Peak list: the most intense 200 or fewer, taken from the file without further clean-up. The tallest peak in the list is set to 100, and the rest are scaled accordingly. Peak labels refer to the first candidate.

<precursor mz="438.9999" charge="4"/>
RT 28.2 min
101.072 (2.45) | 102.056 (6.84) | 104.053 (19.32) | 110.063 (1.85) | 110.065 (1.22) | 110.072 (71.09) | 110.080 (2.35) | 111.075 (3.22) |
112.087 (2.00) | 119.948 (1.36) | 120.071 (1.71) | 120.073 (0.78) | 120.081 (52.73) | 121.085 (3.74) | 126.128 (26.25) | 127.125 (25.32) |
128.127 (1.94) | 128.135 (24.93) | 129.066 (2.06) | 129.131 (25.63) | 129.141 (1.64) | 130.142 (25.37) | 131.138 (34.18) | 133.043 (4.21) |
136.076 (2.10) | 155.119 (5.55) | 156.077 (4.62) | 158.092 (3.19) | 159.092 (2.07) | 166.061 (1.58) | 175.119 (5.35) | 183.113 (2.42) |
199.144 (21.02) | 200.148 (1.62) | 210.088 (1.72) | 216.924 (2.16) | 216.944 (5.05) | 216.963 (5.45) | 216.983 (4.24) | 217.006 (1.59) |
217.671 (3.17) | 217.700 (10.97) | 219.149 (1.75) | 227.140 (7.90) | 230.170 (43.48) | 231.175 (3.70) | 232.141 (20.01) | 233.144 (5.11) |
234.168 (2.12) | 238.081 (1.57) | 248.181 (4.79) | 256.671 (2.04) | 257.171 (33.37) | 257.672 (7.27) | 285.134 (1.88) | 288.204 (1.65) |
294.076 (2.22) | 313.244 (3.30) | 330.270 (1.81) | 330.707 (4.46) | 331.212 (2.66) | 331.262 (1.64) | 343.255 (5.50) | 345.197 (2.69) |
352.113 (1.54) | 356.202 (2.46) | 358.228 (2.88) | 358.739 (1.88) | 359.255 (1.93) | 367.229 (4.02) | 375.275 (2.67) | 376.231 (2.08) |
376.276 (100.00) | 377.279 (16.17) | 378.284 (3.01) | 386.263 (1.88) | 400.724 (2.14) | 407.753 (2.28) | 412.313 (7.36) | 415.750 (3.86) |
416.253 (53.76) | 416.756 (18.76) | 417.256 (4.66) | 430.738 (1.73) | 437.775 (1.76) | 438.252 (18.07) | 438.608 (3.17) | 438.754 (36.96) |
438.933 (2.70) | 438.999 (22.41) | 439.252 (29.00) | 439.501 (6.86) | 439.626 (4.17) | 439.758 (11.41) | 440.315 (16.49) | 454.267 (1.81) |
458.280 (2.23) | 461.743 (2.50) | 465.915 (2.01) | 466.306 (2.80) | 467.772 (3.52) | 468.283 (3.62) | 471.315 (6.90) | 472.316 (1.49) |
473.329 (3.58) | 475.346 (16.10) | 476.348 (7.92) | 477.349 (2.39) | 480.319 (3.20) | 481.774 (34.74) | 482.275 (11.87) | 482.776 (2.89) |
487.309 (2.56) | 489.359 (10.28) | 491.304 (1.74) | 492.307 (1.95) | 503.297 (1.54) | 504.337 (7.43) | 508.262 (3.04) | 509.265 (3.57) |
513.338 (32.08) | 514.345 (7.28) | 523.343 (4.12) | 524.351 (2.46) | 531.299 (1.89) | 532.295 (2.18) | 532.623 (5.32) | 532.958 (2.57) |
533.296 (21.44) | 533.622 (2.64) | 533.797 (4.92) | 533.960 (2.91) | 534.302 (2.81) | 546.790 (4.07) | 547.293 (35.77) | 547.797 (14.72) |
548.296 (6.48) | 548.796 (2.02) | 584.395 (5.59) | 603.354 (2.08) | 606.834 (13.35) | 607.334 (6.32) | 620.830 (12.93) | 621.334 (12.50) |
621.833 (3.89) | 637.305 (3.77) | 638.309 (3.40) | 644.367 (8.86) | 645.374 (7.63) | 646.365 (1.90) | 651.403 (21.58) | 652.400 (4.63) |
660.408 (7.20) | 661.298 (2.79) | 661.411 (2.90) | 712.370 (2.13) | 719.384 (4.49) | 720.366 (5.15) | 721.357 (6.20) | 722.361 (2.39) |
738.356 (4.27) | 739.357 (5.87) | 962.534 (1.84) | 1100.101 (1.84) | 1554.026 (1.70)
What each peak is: 376.276 y1 | 513.338 y2 | 257.171 y2²⁺ | 660.408 y3 | 330.707 y3²⁺ | 461.743 y5²⁺ | 358.739 b2²⁺ | 416.253 b3²⁺ | 962.534 b4 | 481.774 b4²⁺ | 547.293 b5²⁺ | 620.830 b6²⁺ | 359.255 y1-NH3 | 438.999 parent⁴⁺ | 285.134 internal-FH | 102.056 imm E | 104.053 imm M | 110.072 imm H | 120.081 imm F | 230.170 tag ion | 126.128 reporter ion | 127.125 reporter ion | 128.127 reporter ion | 128.135 reporter ion | 129.131 reporter ion | 129.141 reporter ion | 130.142 reporter ion | 131.138 reporter ion | 111.075 imm H+i | 121.085 imm F+i | 231.175 tag ion+i | 257.672 y2²⁺+i | 331.212 y3²⁺+i | 377.279 y1+i | 378.284 y1+2i | 416.756 b3²⁺+i | 417.256 b3²⁺+2i | 439.252 parent⁴⁺+i | 439.501 parent⁴⁺+2i | 482.275 b4²⁺+i | 482.776 b4²⁺+2i | 514.345 y2+i | 547.797 b5²⁺+i | 548.296 b5²⁺+2i | 548.796 b5²⁺+3i | 621.334 b6²⁺+i | 621.833 b6²⁺+2i | 661.411 y3+i
Suggested sequence: [+229.1629]-K[+229.1629]EDMMFHK[+229.1629] [0.99]
Elemental formula: C70[13C]12H132N15[15N]3O19S2 | Theoretical neutral mass: 1751.9671 Da | Matched intensity: 61% | Bond coverage: 6 of 7 | Source protein: Adenylate cyclase type 6 (Adcy6, Q03343) | Position in protein: 360-367 | Taxon: Rattus norvegicus | Observed mass: 1751.970 Da

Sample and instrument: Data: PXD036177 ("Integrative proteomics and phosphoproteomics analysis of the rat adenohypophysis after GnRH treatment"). Organism of origin: Rattus norvegicus. Conditions of this sample: material: adenohypophysis; multiplexed conditions: negative control and GnRH (gonadorelin) treated. Digestion of the proteins employed trypsin. The spectra come from Q Exactive HF, and fragmentation was by HCD.